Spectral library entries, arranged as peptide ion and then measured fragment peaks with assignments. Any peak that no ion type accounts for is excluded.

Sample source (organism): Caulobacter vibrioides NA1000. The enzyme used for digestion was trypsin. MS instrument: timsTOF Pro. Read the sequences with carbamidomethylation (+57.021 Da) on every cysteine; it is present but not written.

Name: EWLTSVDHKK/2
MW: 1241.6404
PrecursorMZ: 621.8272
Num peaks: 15
258.1811 10 y2-NH3
275.2050 13 y2
288.1292 20 a2
298.1176 10 b2-H2O
316.1318 13 b2
411.1971 9 b3-H2O
429.2139 18 b3
464.2701 24 y8^2+
512.2432 17 b4-H2O
548.3011 13 y9-H2O^2+
612.8204 99 prec-H2O^2+
626.3619 11 y5
713.3975 66 y6
814.4483 100 y7
927.5275 54 y8
Probability: 99%

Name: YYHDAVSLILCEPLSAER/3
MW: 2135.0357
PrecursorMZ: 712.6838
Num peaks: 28
290.0795 5 int. CE
336.6875 14 y6^2+
403.1622 8 int. LCE
409.6828 4 b7-H2O^2+
427.2899 3 int. SLIL
481.2241 17 y8^2+
531.7698 7 b9^2+
532.2665 8 b9^2+ isotope
537.7740 9 y9^2+
575.3205 7 y5
579.2158 4 b4
579.2999 6 b10-H2O^2+
650.2566 9 b5
655.3411 3 y6-NH3
672.3679 100 y6
749.3232 18 b6
801.4139 53 y7
818.3503 13 b7-H2O
836.3580 19 b7
896.4705 4 y16-H2O^2+
921.4487 12 a8
931.4359 15 b8-H2O
949.4415 47 b8
961.4378 71 y8
1044.5183 8 b9-H2O
1062.5287 63 b9
1074.5298 27 y9
1175.6116 16 b10
Probability: 99%

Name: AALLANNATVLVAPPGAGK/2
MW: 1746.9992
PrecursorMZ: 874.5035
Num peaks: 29
256.1650 7 b3
369.2492 6 b4
412.2936 3 a5
429.2477 13 y5
440.2897 9 b5
526.2971 100 y6
537.2997 4 b6-NH3
554.3288 6 b6
597.3334 43 y7
651.3477 11 b7-NH3
668.3702 11 b7
696.4000 10 y8
722.3814 10 b8-NH3
738.4102 9 y16-NH3^2+
809.4887 17 y9
822.4393 5 b9-H2O
840.4453 4 b9
908.5577 10 y10
921.5187 7 b10-H2O
939.5149 11 b10
1009.6016 5 y11
1035.5887 4 b11-NH3
1080.6355 7 y12
1133.6648 3 b12-H2O
1151.6880 5 b12
1194.6826 5 y13
1222.7290 6 b13
1308.7339 3 y14
1492.8425 5 y16
Probability: 99%